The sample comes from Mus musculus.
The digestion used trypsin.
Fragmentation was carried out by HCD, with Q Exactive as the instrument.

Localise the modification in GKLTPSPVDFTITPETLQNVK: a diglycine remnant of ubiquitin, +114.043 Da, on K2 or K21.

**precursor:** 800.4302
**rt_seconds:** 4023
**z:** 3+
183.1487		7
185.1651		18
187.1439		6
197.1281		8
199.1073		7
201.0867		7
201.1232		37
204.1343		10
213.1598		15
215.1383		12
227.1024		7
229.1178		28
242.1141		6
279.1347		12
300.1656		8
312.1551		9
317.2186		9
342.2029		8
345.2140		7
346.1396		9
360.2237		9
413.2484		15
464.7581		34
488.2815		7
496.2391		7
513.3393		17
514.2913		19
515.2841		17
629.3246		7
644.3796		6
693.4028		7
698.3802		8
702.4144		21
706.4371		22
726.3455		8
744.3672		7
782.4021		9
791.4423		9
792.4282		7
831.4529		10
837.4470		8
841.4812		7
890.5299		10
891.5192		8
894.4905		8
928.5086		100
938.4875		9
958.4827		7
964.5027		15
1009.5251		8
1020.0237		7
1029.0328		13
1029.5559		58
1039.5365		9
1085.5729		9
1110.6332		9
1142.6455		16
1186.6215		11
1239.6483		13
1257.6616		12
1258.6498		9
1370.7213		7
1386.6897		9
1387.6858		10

The modification is located at K2, i.e. GK[GG]LTPSPVDFTITPETLQNVK. Putting the modification on K2 matches y8++ at 464.7581, y8 at 928.5086 and y9 at 1029.5559; putting it on K21 does not.

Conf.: 99%
Ion assignments: 928.51 [y8], 1029.56 [y9], 464.76 [y8++], 702.41 [y6], 514.29 [b4], 515.28 [y9++], 1142.65 [y10], 413.25 [b3], 1239.65 [b11-H2O], 1257.66 [b11], 215.14 [LT internal], 831.45 [y7], 360.22 [y3], 312.16 [PVD internal], 1009.53 [b9], 197.13 [PV internal], 300.17 [b2], 894.49 [b8], 698.38 [b6], 496.24 [PSPVD internal], 227.10 [PE internal], 488.28 [y4], 1370.72 [b12], 199.11 [TP internal], 629.32 [b11++], 187.14 [LT-CO internal]